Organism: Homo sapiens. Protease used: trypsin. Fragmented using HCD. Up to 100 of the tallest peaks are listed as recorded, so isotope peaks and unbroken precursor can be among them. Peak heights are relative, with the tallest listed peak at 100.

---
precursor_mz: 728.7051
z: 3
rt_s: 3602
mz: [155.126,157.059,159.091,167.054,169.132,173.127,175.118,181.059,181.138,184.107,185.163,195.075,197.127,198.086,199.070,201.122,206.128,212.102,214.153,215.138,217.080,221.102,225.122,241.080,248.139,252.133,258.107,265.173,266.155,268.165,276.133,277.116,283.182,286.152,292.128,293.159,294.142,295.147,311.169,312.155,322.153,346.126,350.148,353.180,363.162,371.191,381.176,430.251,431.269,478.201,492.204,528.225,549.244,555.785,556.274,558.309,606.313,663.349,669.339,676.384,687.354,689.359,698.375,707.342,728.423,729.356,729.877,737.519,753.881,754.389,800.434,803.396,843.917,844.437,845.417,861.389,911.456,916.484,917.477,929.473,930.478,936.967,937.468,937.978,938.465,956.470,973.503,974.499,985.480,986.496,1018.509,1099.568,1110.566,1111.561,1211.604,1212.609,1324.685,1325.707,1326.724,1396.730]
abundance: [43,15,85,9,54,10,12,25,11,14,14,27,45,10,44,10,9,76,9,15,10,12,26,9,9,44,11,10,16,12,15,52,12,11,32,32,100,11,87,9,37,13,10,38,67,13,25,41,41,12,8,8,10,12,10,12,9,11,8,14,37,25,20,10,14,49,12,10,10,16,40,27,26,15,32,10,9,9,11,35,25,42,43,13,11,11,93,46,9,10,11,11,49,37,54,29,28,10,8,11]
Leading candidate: NPVWYQALTHGLNEEQRK with an M+1 precursor (0.90)
Modified residues: none
Monoisotopic mass: 2182.0919 Da
Explained intensity: 48%
Bond coverage: 12 of 17
Protein: Importin-7 (IPO7, O95373)
Taxon: Homo sapiens
Observed mass: 2183.093 Da (M+1 peak)
Labelled peaks:
m/z 431.269: y3 +QRK
m/z 689.359: y5 +EE
m/z 803.396: y6 +N
m/z 916.484: y7 +L
m/z 973.503: y8 +G
m/z 1110.566: y9 +H
m/z 555.785: y9^2
m/z 1211.604: y10 +T
m/z 606.313: y10^2
m/z 1324.685: y11 +L
m/z 698.375: y12^2 +A
m/z 843.917: y14^2 +YQ
m/z 936.967: y15^2 +W
m/z 986.496: y16^2 +V
m/z 212.102: b2 +NP
m/z 311.169: b3 +V
m/z 956.470: y8-NH3
m/z 753.881: y13-NH3^2
m/z 195.075: b2-NH3
m/z 293.159: b3-H2O
m/z 294.142: b3-NH3
m/z 184.107: a2
m/z 363.162: int. YQA
m/z 549.244: int. WYQA
m/z 159.091: imm(W)
m/z 295.147: b3-NH3 isotope
m/z 754.389: y13-NH3^2 isotope
m/z 937.468: y15^2 isotope
m/z 937.978: y15^2 2nd isotope
m/z 974.499: y8 isotope
m/z 1111.561: y9 isotope
m/z 1212.609: y10 isotope